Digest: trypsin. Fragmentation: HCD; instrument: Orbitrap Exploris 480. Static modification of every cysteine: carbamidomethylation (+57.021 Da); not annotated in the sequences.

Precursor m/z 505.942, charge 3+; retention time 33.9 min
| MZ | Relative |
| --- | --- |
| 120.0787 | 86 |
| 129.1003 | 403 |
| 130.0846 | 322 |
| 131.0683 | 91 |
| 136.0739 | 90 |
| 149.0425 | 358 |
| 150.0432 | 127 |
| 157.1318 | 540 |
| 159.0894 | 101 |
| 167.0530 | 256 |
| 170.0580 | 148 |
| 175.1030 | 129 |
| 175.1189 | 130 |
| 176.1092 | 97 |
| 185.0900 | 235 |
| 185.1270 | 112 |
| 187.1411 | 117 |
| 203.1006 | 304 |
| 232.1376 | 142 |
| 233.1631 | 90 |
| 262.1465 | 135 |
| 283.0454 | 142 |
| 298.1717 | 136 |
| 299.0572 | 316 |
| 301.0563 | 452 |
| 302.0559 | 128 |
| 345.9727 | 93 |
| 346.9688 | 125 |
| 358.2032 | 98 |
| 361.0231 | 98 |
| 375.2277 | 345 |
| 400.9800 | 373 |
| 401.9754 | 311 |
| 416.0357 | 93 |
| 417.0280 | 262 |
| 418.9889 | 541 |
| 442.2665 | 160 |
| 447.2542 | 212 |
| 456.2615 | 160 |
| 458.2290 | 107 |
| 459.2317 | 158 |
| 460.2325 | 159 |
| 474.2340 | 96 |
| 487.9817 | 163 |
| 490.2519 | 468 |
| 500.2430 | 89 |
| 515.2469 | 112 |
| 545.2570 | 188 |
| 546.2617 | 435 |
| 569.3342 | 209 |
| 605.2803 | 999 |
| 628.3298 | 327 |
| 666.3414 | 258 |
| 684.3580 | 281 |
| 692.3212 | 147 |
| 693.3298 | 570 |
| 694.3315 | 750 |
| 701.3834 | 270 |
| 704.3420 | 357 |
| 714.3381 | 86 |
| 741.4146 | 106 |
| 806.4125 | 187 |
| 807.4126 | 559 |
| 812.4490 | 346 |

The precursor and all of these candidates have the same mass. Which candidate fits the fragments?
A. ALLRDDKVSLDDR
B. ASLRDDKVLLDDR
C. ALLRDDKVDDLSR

ALLRDDKVDDLSR (C).

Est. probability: 0.99
Peak assignments:
157.13 → a2
175.12 → y1
185.13 → b2
262.15 → y2
358.20 → y3-NH3
375.23 → y3
447.25 → b8-H2O^2+
456.26 → b8^2+
474.23 → y8^2+
490.25 → y4
500.24 → int. LRDD
515.25 → int. RDDK
569.33 → b5
605.28 → y5
666.34 → y11^2+
684.36 → b6
704.34 → y6
812.45 → b7